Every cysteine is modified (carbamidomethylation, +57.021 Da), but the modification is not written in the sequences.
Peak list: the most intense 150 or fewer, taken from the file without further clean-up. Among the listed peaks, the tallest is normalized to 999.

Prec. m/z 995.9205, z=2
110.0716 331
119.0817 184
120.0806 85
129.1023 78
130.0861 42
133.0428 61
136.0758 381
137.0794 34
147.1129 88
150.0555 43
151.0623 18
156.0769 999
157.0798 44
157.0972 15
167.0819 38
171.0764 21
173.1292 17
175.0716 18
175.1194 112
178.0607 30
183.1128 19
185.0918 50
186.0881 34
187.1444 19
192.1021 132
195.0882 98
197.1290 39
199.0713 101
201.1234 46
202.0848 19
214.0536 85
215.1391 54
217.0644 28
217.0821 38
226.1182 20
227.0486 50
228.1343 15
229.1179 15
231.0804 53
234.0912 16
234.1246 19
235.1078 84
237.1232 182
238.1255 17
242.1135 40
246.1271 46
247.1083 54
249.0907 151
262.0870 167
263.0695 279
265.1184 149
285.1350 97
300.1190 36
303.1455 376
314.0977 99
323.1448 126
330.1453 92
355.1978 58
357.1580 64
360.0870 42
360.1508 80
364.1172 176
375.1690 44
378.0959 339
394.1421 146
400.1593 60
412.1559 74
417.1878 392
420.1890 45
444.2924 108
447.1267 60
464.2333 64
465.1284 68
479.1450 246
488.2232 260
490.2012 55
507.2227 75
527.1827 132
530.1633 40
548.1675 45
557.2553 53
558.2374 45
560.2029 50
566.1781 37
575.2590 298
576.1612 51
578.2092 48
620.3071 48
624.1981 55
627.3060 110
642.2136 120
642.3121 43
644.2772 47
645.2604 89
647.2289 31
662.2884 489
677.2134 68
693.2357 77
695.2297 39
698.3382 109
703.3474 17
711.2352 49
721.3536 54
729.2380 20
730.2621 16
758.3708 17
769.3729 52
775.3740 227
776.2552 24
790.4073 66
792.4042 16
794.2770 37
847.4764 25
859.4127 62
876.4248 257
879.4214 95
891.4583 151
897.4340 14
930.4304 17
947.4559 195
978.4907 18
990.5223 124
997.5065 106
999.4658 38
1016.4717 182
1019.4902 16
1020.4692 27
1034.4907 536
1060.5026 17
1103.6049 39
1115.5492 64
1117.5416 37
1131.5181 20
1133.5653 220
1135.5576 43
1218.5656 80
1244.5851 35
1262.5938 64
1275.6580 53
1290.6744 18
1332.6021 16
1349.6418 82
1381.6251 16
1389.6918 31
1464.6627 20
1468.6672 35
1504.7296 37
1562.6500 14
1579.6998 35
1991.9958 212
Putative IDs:
1. YTM(ox)DDSEVSATLSSANFH (99%)
PTMs: oxidation on M3
Organism: Spodoptera frugiperda
Precursor neutral mass: 1989.826 Da
Order not shown by the fragments: Y1-T2
Fragment assignments: immonium H 110.0716 | immonium F 120.0806 | immonium Y 136.0758 | immonium Y 13C 137.0794 | y1 156.0769 | y1 13C 157.0798 | int(LS-CO) 173.1292 | int(SS) 175.0716 | int(LS-H2O) 183.1128 | int(AN) 186.0881 | int(TL-CO) 187.1444 | int(TL-H2O) 197.1290 | int(SE-H2O) 199.0713 | int(LS) 201.1234 | int(TL) 215.1391 | int(SE) 217.0821 | int(EV) 229.1179 | int(TM(ox)-H2O) 231.0804 | a2 237.1232 | a2 13C 238.1255 | b2-H2O 247.1083 | int(TM(ox)) 249.0907 | int(M(ox)D) 263.0695 | b2 265.1184 | y2-H2O 285.1350 | y2 303.1455 | int(SSAN) 360.1508 | int(TM(ox)D) 364.1172 | int(M(ox)DD) 378.0959 | b3-H2O 394.1421 | y3-NH3 400.1593 | b3 412.1559 | y3 417.1878 | int(SANF) 420.1890 | int(M(ox)DDS) 465.1284 | int(TM(ox)DD) 479.1450 | y4 488.2232 | b4 527.1827 | y5-H2O 557.2553 | y5-NH3 558.2374 | y5 575.2590 | b5-CH4SO 578.2092 | b5-H2O 624.1981 | b5 642.2136 | y6-H2O 644.2772 | y6-NH3 645.2604 | y6 662.2884 | b6-H2O 711.2352 | b6 729.2380 | y7 775.3740 | y8 876.4248 | y9-NH3 930.4304 | y9 947.4559 | y10-H2O 1016.4717 | y10 1034.4907 | y11-H2O 1115.5492 | y11 1133.5653 | y12-H2O 1244.5851 | y12 1262.5938 | y13-NH3 1332.6021 | y13 1349.6418 | y14 1464.6627 | y15-NH3 1562.6500 | y15 1579.6998

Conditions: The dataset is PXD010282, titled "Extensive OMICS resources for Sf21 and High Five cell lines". Species listed for the study: Spodoptera frugiperda and Trichoplusia ni. Recorded for this sample: strain: Sf21; material: cells; extract: tryptic peptides, high pH reversed-phase prefractionated; method: MaxQuant Andromeda peak list, HCD FTMS. Protein digestion was performed with trypsin. Processing: isotope clusters collapsed and converted to charge 1; other peaks left as measured.